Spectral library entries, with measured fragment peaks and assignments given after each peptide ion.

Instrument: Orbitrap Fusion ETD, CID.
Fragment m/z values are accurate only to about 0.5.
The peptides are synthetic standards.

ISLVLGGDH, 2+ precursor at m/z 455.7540
173.1 ... 8 = a2
185.2 ... 3
201.1 ... 18 = b2
213.2 ... 4
296.2 ... 17 = b3-H2O
297.1 ... 5
300.2 ... 5
314.2 ... 8 = b3
328.2 ... 9 = y3
342.2 ... 3
355.8 ... 12 = y7++
385.2 ... 100 = y4
386.2 ... 17 = y4 13C
395.3 ... 10 = b4-H2O
396.3 ... 3 = b4-H2O 13C
399.5 ... 5
410.4 ... 3
411.5 ... 4
412.5 ... 3
413.3 ... 42 = b4
414.4 ... 11 = b4 13C
419.1 ... 3
420.0 ... 4
427.2 ... 11
428.3 ... 39
432.6 ... 3
434.2 ... 4
436.3 ... 4
437.2 ... 14
438.2 ... 19
439.3 ... 7
440.4 ... 3
441.4 ... 9
444.2 ... 3
446.1 ... 9
446.9 ... 39 = precursor-H2O++
447.9 ... 4
449.3 ... 5
450.0 ... 4
498.3 ... 79 = y5
499.2 ... 19 = y5 13C
508.4 ... 15 = b5-H2O
509.4 ... 5 = b5-H2O 13C
526.4 ... 41 = b5
527.3 ... 11 = b5 13C
531.4 ... 3
536.5 ... 3
545.4 ... 3
554.5 ... 5
555.4 ... 3
569.3 ... 3
577.5 ... 3
583.5 ... 7 = b6
584.5 ... 5
590.4 ... 3
591.5 ... 5
597.3 ... 42 = y6
598.3 ... 16 = y6 13C
625.7 ... 4
626.5 ... 5
710.4 ... 53 = y7
711.4 ... 21 = y7 13C
797.5 ... 14 = y8
798.4 ... 6 = y8 13C
Probability: 99%

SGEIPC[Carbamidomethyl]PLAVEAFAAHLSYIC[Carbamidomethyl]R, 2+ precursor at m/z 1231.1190
601.4 ... 14
602.4 ... 6
611.4 ... 3 = y4
638.3 ... 4
698.4 ... 11 = y5
714.5 ... 4
720.4 ... 4
811.4 ... 10 = y6
812.4 ... 5 = y6 13C
851.5 ... 4
909.7 ... 13 = y16++
920.5 ... 6
921.4 ... 6
948.5 ... 16 = y7
949.5 ... 8 = y7 13C
979.5 ... 5
980.6 ... 3
1001.3 ... 5
1019.5 ... 14 = y8
1020.5 ... 7 = y8 13C
1024.4 ... 4 = b10
1029.2 ... 5
1038.3 ... 100 = y18++
1039.1 ... 16
1090.5 ... 13 = y9
1091.5 ... 6 = y9 13C
1092.5 ... 4
1094.8 ... 20 = y19++
1095.9 ... 4
1122.4 ... 4
1131.2 ... 52
1132.2 ... 4
1153.5 ... 4 = b11
1159.3 ... 3
1169.6 ... 4
1213.6 ... 5
1214.3 ... 3
1237.6 ... 9 = y10
1238.6 ... 4 = y10 13C
1239.6 ... 5
1240.7 ... 7
1308.6 ... 13 = y11
1309.6 ... 8 = y11 13C
1437.7 ... 19 = y12
1438.6 ... 13 = y12 13C
1444.8 ... 4
1536.7 ... 12 = y13
1537.7 ... 9 = y13 13C
1540.8 ... 32
1541.8 ... 65
1542.8 ... 25
1543.8 ... 5
1607.8 ... 10 = y14
1608.8 ... 8 = y14 13C
1650.8 ... 5 = b16
1653.8 ... 6
1654.9 ... 15
1655.9 ... 7
1763.8 ... 6 = b17
1764.8 ... 5 = b17 13C
1817.9 ... 10 = y16
1818.9 ... 9 = y16 13C
1860.8 ... 14
1861.8 ... 8
Probability: 90%

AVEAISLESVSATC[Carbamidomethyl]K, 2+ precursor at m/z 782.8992
408.3 ... 13 = y3
479.3 ... 23 = y4
553.3 ... 12 = b6-H2O
555.3 ... 11
563.5 ... 15
564.4 ... 11
566.3 ... 31 = y5
626.0 ... 11
637.8 ... 13
657.6 ... 17
665.3 ... 15 = y6
666.4 ... 13
670.4 ... 11
682.4 ... 10
683.5 ... 11
684.4 ... 10
689.6 ... 16
690.5 ... 11
697.5 ... 10
698.6 ... 11
705.4 ... 100
706.1 ... 22
711.5 ... 10
718.4 ... 12
719.4 ... 12
722.2 ... 12
723.5 ... 10
726.4 ... 12
734.0 ... 11
739.6 ... 11
746.3 ... 11
747.5 ... 15 = y14++
750.6 ... 26
752.4 ... 23 = y7
753.3 ... 12 = y7 13C
754.5 ... 29
755.5 ... 16
760.4 ... 16
762.2 ... 19
764.5 ... 48
765.4 ... 41
766.4 ... 15
768.0 ... 16
769.0 ... 10
770.7 ... 28
771.5 ... 13
773.7 ... 73 = precursor-H2O++
774.4 ... 35
813.4 ... 13 = b8
881.4 ... 28 = y8
882.4 ... 11 = y8 13C
901.5 ... 11
981.5 ... 19 = b10-H2O
985.6 ... 13
994.6 ... 14 = y9
999.5 ... 12 = b10
1057.6 ... 28
1058.5 ... 10
1068.5 ... 12
1081.5 ... 27 = y10
1082.5 ... 11 = y10 13C
1086.6 ... 21 = b11
1125.5 ... 10
1126.5 ... 13
Probability: 99%

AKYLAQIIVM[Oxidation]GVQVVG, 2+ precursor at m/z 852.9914
630.3 ... 14
652.5 ... 15
705.4 ... 16 = y7
709.5 ... 26
716.5 ... 17
717.6 ... 22
718.4 ... 14
722.5 ... 15
729.5 ... 15
737.5 ... 14
745.1 ... 14
752.1 ... 19
753.2 ... 16
754.3 ... 14
757.5 ... 17
758.8 ... 32
759.7 ... 16
762.6 ... 23
766.2 ... 59 = b14++
781.6 ... 15
788.6 ... 41 = b7
789.6 ... 18 = b7 13C
795.9 ... 14
799.5 ... 18
801.2 ... 15
802.2 ... 15
804.3 ... 34 = y8
805.4 ... 15 = y8 13C
806.3 ... 14
807.3 ... 39
808.5 ... 15
809.6 ... 14
815.7 ... 64 = b15++
816.6 ... 17
817.4 ... 19
818.4 ... 16
820.6 ... 31
821.6 ... 23
822.6 ... 16
824.7 ... 70
825.6 ... 27
826.5 ... 14
829.6 ... 21
830.6 ... 33
831.7 ... 35
832.5 ... 16
833.4 ... 14
834.5 ... 100
835.4 ... 47
836.4 ... 26
837.7 ... 29
838.7 ... 17
841.1 ... 15
843.7 ... 70 = precursor-H2O++
844.5 ... 30
901.5 ... 24 = b8
933.3 ... 15
1000.6 ... 28 = b9
1033.9 ... 49
1034.6 ... 14
1083.5 ... 15
1147.7 ... 20 = b10
1157.5 ... 15
1250.7 ... 21
Probability: 99%

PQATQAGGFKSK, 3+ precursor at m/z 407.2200
226.1 ... 16 = b2
254.7 ... 18
263.8 ... 9
283.8 ... 13
297.2 ... 8 = b3
299.3 ... 20 = b6++
312.2 ... 27 = y6++
312.8 ... 13
313.9 ... 16
327.9 ... 17 = b7++
328.9 ... 25
329.8 ... 12
347.8 ... 26
358.8 ... 12
378.1 ... 10
379.3 ... 9
380.2 ... 12
382.4 ... 12
384.7 ... 11
385.7 ... 16
386.8 ... 11
387.6 ... 9
388.6 ... 17
389.2 ... 21
390.0 ... 20
391.0 ... 9
392.0 ... 12
392.7 ... 8
393.6 ... 17
394.9 ... 29
395.9 ... 36
397.1 ... 10
398.0 ... 45
398.8 ... 21
400.6 ... 29
401.5 ... 100 = precursor-H2O+++
415.3 ... 9
433.6 ... 9
462.5 ... 15
464.9 ... 9
466.4 ... 14
467.4 ... 21
480.3 ... 15
481.5 ... 12
489.4 ... 15
491.2 ... 10 = y4-H2O
497.7 ... 53 = y10++
498.4 ... 28
504.4 ... 8
509.4 ... 19 = y4
510.5 ... 11
526.3 ... 38 = b5
527.3 ... 9 = b5 13C
537.4 ... 10 = b11++
545.5 ... 10
546.5 ... 16
553.1 ... 19
553.9 ... 14
562.0 ... 35 = y11++
566.3 ... 22 = y5
567.3 ... 9 = y5 13C
623.3 ... 40 = y6
624.3 ... 14 = y6 13C
694.4 ... 17 = y7
Probability: 99%